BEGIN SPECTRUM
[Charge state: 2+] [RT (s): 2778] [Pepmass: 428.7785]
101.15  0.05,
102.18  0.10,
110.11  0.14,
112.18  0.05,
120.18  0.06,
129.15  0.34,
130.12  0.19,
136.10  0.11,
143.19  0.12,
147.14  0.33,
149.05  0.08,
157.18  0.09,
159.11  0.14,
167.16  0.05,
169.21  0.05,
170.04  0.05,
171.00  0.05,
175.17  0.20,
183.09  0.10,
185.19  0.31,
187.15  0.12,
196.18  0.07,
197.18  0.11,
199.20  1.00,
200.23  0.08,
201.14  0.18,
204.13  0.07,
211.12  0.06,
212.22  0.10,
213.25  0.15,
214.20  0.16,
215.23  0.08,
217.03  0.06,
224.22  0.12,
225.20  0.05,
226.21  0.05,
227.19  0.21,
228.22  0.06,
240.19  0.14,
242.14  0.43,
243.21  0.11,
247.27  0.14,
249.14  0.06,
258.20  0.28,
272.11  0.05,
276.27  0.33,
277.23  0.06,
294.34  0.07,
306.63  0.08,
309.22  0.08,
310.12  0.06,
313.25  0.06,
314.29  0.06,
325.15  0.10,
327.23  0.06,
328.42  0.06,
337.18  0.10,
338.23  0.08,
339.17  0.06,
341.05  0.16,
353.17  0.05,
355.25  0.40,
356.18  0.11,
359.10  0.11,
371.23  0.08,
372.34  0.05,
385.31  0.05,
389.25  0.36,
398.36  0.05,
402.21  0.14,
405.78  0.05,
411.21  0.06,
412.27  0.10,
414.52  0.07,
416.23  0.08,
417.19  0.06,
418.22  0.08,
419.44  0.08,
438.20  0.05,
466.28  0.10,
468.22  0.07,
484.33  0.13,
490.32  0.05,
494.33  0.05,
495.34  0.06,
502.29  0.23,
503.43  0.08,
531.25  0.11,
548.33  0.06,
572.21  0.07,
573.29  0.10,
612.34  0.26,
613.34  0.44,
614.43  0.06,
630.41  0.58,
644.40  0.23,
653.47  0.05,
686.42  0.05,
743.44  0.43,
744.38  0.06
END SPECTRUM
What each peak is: 147.14 is y1, 276.27 is y2, 389.25 is y3, 502.29 is y4, 630.41 is y5, 743.44 is y6, 227.19 is b2, 355.25 is b3, 129.15 is y1-H2O, 258.20 is y2-H2O, 371.23 is y3-H2O, 484.33 is y4-H2O, 612.34 is y5-H2O, 337.18 is b3-H2O, 199.20 is a2, 327.23 is a3, 356.18 is b3 isotope, 503.43 is y4 isotope, 744.38 is y6 isotope
Putative peptide: LIQLIEK, probability 65% / IIQLIEK, probability 15% / IIQIIEK, probability 15%
The I/L forms fit the peaks equally well.
Neutral mass: 855.542 Da

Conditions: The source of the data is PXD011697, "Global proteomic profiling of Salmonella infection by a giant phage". Source species: Salmonella phage SPN3US. Sample conditions: material: cells; medium: M9CA medium with glucose. Proteolytic enzyme: trypsin. The instrument in this experiment was Orbitrap Fusion Lumos. Fragment masses are of low resolution, good to about 0.5 m/z.